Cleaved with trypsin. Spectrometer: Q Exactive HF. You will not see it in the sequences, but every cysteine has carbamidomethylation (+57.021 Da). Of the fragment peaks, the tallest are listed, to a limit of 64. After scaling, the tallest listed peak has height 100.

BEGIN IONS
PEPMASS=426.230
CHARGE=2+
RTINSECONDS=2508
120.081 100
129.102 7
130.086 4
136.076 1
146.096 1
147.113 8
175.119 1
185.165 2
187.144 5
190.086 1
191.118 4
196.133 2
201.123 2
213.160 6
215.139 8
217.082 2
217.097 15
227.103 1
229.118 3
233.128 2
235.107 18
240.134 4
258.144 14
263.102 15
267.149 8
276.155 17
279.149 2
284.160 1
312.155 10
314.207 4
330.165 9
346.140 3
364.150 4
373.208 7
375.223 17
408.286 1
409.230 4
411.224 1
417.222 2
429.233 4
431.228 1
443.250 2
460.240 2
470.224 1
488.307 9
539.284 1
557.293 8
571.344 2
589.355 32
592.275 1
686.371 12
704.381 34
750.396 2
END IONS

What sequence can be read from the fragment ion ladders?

The uncharged mass of the precursor at m/z 426.230 (2+) is 850.445 Da.

For the y series, read from the C-terminus and start from water plus a proton (19.018):
y1 147.113: +128.095 = K
y2 276.155: +129.042 = E
y3 375.223: +99.068 = V
y4 488.307: +113.084 = L/I
y5 589.355: +101.048 = T
y6 704.381: +115.026 = D
MH+ - last y ion: 147.07 = F

Reading the b ions from the N-terminus, with a proton (1.007) as the start:
b2 263.102: +262.095 = possibly D + F, or M + M
b3 364.150: +101.048 = T

Answer: the peptide is FDTLVEK, with calculated mass 850.444 Da. Note that the steps do not separate L from I.

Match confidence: confident, 99%
Peak identities:
imm F	120.08
y1-H2O	129.10
y1-NH3	130.09
y1	147.11
internal-LV-CO	185.17
internal-TL-CO	187.14
internal-VE-CO	201.12
internal-LV	213.16
internal-TL	215.14
internal-DT	217.08
internal-VE	229.12
a2	235.11
y2-H2O	258.14
b2	263.10
y2	276.16
internal-DTL-H2O	312.16
internal-TLV	314.21
internal-DTL	330.17
b3-H2O	346.14
b3	364.15
y3	375.22
prec-H2O^2	417.22
internal-DTLV	429.23
internal-TLVE	443.25
y4	488.31
y5-H2O	571.34
y5	589.36
y6-H2O	686.37
y6	704.38